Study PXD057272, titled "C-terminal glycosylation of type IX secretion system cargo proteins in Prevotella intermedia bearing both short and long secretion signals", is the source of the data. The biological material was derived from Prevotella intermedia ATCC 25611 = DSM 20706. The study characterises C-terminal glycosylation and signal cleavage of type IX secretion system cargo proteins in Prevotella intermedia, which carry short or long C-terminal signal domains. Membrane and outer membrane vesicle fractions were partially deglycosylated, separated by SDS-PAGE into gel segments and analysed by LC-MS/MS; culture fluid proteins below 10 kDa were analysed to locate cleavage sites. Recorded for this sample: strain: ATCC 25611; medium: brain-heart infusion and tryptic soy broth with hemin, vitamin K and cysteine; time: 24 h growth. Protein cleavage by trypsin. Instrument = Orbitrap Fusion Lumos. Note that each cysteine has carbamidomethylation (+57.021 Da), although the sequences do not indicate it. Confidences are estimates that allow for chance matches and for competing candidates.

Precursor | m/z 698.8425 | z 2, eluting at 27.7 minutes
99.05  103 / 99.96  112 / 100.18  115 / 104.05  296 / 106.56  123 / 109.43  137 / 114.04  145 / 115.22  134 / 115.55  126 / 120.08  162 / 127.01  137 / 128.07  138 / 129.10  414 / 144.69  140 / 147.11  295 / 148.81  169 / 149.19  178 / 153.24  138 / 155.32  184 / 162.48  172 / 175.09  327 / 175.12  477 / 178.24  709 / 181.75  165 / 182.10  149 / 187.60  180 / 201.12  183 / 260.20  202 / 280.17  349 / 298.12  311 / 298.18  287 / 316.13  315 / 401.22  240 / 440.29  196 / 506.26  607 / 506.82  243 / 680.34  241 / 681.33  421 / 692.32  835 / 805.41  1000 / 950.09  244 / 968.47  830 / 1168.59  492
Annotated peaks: {"175.12": "y1+", "506.26": "y4+", "692.32": "y6+", "805.41": "y7+", "968.47": "y8+", "1168.59": "y10+", "316.13": "b3+", "298.12": "b3-H2O+", "201.12": "int(SL)", "280.17": "int(PSL-H2O)", "298.18": "int(PSL)", "104.05": "M immonium"}
Possible peptides:
* MPSLYIADGHHR	99%
Modifications: none
Precursor mass error: -0.9 ppm
Intensity explained: 48%
Bond coverage: 7 of 11
Measured neutral mass: 1395.670 Da